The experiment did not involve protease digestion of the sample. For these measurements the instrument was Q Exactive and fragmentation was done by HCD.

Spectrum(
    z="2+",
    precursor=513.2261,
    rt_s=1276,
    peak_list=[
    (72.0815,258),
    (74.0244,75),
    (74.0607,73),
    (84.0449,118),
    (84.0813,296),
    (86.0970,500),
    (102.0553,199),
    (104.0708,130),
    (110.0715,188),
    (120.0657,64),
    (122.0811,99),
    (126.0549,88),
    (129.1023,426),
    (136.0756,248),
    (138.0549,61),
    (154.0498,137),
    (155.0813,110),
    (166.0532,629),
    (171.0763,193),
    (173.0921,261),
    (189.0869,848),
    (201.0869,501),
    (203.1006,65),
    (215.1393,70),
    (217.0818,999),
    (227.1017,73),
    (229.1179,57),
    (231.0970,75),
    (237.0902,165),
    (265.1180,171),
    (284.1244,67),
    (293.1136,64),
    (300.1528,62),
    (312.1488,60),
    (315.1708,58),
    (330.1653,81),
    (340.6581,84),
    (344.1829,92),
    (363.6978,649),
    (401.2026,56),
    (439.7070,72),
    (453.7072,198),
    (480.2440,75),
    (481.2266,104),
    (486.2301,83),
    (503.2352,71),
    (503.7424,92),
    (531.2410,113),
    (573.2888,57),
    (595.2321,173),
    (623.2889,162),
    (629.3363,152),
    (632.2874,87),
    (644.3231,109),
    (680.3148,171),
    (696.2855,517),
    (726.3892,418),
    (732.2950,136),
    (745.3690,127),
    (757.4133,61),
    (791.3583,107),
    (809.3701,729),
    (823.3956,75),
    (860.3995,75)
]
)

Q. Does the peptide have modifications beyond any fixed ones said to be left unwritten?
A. Yes, record oxidation on M9.

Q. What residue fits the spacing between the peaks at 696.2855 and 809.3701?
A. The difference is 113.0846, which corresponds to leucine or isoleucine (L/I), residue mass 113.0841.

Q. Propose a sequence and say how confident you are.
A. SELTKDDAM[+15.9949]
Confidence: firm

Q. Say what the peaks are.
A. 166.0532 = y(1) | 237.0902 = y(2) | 696.2855 = y(6) | 809.3701 = y(7) | 217.0818 = b(2) | 330.1653 = b(3) | 860.3995 = b(8) | 173.0921 = y(2)-CH4SO | 531.2410 = y(5)-CH4SO | 632.2874 = y(6)-CH4SO | 745.3690 = y(7)-CH4SO | 791.3583 = y(7)-H2O | 189.0869 = a(2) | 481.2266 = prec-CH4SO²⁺ | 344.1829 = internal ELT | 74.0607 = imm T | 84.0449 = imm E-H2O | 84.0813 = imm K-NH3 | 86.0970 = imm L/I | 102.0553 = imm E

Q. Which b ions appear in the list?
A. b2, b3 and b8.

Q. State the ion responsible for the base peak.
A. Ion: b(2). m/z: 217.0818. Corresponds to the first 2 residues (SE), charge 1+.